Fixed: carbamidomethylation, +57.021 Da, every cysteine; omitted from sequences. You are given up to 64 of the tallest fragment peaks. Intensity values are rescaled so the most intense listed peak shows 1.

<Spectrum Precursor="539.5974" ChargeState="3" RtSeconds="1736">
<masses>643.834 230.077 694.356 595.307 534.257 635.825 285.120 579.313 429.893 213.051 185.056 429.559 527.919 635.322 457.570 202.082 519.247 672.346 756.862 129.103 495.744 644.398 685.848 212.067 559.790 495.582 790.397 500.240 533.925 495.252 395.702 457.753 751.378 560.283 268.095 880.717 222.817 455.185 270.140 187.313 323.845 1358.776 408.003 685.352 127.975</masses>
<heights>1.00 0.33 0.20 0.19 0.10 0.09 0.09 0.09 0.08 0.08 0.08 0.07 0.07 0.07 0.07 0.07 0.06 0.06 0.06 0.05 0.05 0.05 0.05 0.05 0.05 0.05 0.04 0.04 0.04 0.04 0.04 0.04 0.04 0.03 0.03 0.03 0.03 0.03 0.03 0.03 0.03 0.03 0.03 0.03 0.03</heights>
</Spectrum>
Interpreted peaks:
  790.40 y6
  395.70 y6^2+
  495.74 y8^2+ +AE
  559.79 y9^2+ +K
  595.31 y10^2+ +A
  643.83 y11^2+ +P
  429.56 y11^3+
  694.36 y12^2+ +T
  751.38 y13^2+ +N
  230.08 b2 +DN
  635.32 y11-NH3^2+
  685.35 y12-H2O^2+
  685.85 y12-NH3^2+
  212.07 b2-H2O
  213.05 b2-NH3
  202.08 a2
  533.93 p-NH3^3+
  429.89 y11^3+ 13C
  635.83 y11-NH3^2+ 13C
Likeliest peptide: DNTPAKAERRSWGE
Confidence in the match: 99%
Runners-up: nothing close
Modifications: none
Formula: C67H105N23O24
Matched intensity: 67%
Bond coverage: 7 of 13
Order taken from the database: A7-E8, R9-E14

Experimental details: The biological source of the sample is Trichoplusia ni. Conditions of this sample: strain: High Five cells; material: purified recombinant human UBR4/KCMF1/CALM1 complex with copurified insect proteins; extract: HisTrap affinity and size-exclusion purification. Proteins were subjected to digestion with Asp-N. These are HCD spectra acquired on Orbitrap Exploris 480.